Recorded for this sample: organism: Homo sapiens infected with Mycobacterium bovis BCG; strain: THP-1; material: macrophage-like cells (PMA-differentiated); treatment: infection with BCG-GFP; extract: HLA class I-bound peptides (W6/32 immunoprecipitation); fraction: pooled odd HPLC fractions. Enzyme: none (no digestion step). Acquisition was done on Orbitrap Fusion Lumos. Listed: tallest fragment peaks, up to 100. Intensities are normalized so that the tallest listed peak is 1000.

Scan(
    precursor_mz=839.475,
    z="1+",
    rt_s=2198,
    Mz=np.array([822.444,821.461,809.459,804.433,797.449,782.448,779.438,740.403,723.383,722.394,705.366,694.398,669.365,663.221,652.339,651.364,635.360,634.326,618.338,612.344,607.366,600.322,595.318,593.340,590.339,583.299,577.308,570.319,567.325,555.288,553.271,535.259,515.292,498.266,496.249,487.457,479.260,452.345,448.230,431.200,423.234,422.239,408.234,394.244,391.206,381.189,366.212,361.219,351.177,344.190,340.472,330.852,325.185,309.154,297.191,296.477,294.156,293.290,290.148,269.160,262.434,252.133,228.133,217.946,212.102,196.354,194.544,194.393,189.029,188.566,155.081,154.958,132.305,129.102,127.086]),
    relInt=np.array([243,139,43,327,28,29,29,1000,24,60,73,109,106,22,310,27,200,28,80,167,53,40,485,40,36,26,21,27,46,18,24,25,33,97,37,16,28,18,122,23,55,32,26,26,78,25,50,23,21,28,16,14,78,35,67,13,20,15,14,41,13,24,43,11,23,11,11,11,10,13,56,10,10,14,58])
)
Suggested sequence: GLGPPGRSV [0.99]
Mods: none
Monoisotopic mass: 838.4661 Da
Explained intensity: 51%
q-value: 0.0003
Explained peaks: 361.219 [y3]; 515.292 [y5]; 612.344 [y6]; 669.365 [y7]; 782.448 [y8]; 228.133 [b3]; 325.185 [b4]; 422.239 [b5]; 479.260 [b6]; 635.360 [b7]; 722.394 [b8]; 498.266 [y5-NH3]; 595.318 [y6-NH3]; 652.339 [y7-NH3]; 618.338 [b7-NH3]; 705.366 [b8-NH3]; 297.191 [a4]; 394.244 [a5]; 607.366 [a7]; 694.398 [a8]; 821.461 [parent-H2O]; 822.444 [parent-NH3]; 127.086 [int GP-CO]; 155.081 [int GP]; 252.133 [int GPP]; 309.154 [int GPPG]; 408.234 [int PPGR]